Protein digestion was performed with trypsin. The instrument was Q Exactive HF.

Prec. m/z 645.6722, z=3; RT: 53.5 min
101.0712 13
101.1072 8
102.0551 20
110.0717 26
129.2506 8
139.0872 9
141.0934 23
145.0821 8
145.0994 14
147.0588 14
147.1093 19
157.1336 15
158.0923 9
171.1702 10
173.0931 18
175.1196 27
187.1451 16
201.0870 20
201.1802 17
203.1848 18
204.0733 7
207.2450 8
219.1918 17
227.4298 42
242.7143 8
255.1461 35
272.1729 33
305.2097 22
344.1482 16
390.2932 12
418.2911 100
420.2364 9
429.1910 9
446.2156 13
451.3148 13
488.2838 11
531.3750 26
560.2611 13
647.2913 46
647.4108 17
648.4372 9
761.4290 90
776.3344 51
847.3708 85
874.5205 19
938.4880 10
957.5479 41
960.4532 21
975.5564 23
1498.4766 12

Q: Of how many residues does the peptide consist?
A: Residue count: 14.

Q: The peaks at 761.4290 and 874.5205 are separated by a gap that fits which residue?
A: It works out to 113.0915, which fits leucine or isoleucine (L/I) (residue mass 113.0841).

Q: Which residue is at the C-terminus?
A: R, that is, arginine.

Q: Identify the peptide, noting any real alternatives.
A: {"(itraq8)-ILDDLTIAESNC(pam)PR": "90%"}

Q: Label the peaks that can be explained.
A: b1 (418.2911) | b4 (761.4290) | y7 (847.3708) | y6 (776.3344) | y5 (647.2913) | b6-H2O (957.5479) | y2-NH3 (255.1461) | y2 (272.1729) | y1 (175.1196) | b2 (531.3750) | b6 (975.5564) | whole tag (305.2097) | y8 (960.4532) | AE internal (201.0870) | immonium E (102.0551) | b5 (874.5205) | AE-CO internal (173.0931) | y3 (446.2156) | y4 (560.2611) | y1-NH3 (158.0923) | y3-NH3 (429.1910)

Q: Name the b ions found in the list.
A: b1, b2, b4, b5 and b6.